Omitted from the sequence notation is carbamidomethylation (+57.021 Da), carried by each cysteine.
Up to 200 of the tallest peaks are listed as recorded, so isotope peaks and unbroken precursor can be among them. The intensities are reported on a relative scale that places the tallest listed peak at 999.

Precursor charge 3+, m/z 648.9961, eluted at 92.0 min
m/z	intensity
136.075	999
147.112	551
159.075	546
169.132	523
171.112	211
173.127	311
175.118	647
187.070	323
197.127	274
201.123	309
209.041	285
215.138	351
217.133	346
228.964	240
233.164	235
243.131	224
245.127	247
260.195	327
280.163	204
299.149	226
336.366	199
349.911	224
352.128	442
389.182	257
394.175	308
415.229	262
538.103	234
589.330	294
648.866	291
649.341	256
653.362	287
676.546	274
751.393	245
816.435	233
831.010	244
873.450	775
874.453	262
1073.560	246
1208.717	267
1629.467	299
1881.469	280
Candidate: TGEPFGSPVTVGYMYVLK
Est. probability: 90%
Mods: none
Error: -2.0 ppm
Bonds covered: 6 of 17
From protein: DNA-directed RNA polymerase subunit beta (rpoB, A0A0K2GAJ6)
Organism: Nitrospira moscoviensis
Neutral mass: 1943.966 Da
What each peak is: 147.112: y1; 260.195: y2; 653.362: y5; 873.450: y7; 1073.560: y9; 159.075: b2; 352.128: int(GYM); 389.182: int(PFGS); 394.175: int(MYV); 136.075: imm. Y; 874.453: y7 M+1

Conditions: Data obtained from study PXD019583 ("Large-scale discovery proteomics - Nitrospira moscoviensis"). The sample under study is from Nitrospira moscoviensis. Recorded for this sample: run type: fraction series; strain: M-1; genome: NZ_CP011801.1; material: cells; medium: NOB mineral salts medium with nitrite; setting: membrane bioreactor, steady state; extract: soluble protein fraction, high pH reversed-phase fractionated; fraction: high pH fraction 8. The proteins underwent trypsin digestion. Source instrument: Q Exactive.